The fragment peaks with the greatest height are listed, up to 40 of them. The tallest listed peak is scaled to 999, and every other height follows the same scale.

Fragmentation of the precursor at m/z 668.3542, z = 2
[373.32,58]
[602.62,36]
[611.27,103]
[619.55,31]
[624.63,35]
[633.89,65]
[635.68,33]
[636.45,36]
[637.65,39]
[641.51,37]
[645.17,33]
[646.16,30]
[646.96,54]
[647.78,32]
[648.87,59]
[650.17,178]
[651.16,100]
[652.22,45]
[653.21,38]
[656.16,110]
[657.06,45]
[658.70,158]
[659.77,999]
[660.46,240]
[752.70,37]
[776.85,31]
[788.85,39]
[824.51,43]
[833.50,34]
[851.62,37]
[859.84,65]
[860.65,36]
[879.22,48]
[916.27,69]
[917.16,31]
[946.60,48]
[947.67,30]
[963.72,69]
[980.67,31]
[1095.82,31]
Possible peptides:
  QNIEVEHIPTR, 0.90
Elemental formula: C57H94N18O19; Theoretical neutral mass: 1334.6943 Da; Share of listed intensity explained: 38%
Assigned peaks: y3 at 373.32; p-18^2 at 659.77; y6 at 752.70; y7 at 851.62; b8-17 at 946.60; b8-17 isotope at 947.67; y8 at 980.67

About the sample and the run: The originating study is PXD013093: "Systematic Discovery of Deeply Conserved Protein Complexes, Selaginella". The sample originates from Selaginella moellendorffii. Co-fractionation mass spectrometry of a native protein extract from the spike moss Selaginella moellendorffii to discover conserved protein complexes. One extract from green tissue was separated by size exclusion chromatography and by a triple-column ion exchange series, and each fraction was analysed by LC-MS/MS. Recorded for this sample: run type: fraction series; material: green tissue; extract: native protein extract, size exclusion chromatography; fraction: SEC fraction 20. Cleaved with trypsin. Instrument: Orbitrap Fusion Lumos. Low-resolution MS/MS; allow 0.5 m/z on fragment masses.